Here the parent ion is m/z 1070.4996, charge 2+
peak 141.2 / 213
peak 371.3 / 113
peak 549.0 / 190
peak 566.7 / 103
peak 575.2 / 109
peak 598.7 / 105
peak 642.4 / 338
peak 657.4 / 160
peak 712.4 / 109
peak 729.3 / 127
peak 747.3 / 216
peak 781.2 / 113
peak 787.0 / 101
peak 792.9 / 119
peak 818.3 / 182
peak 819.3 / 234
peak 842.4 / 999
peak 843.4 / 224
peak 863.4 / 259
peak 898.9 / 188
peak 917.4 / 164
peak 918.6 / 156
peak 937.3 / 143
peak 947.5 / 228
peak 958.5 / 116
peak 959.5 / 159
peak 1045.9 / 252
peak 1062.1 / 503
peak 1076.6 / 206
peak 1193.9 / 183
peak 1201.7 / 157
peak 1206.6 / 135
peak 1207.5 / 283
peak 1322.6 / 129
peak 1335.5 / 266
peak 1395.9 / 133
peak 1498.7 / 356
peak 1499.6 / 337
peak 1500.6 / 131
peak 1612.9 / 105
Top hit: K(cam)TQNIYEMQEAGAQGVC(cam)R
Est. probability: 20%
Next best: (cam)-KTQNIYEMQEAGAQGVC(cam)R (prob. 15%)
Same sequence; the site is what is uncertain.
Precursor neutral mass: 2138.985 Da
Labelled peaks for the leading candidate: y13 = 1498.7, b5 = 642.4, y13 13C = 1499.6, y12 = 1335.5, y15^2+ = 863.4, y9 = 947.5, y7 = 747.3, y8 = 818.3, b7-NH3 = 917.4, y11 = 1206.6, b10 = 1322.6, y7-H2O = 729.3

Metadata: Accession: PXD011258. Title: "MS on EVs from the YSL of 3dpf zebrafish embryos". Sampled organism(s): Danio rerio. The sample was digested using trypsin. Instrument: LTQ Orbitrap (fragmentation by HCD). Fragment m/z values are accurate only to about 0.5.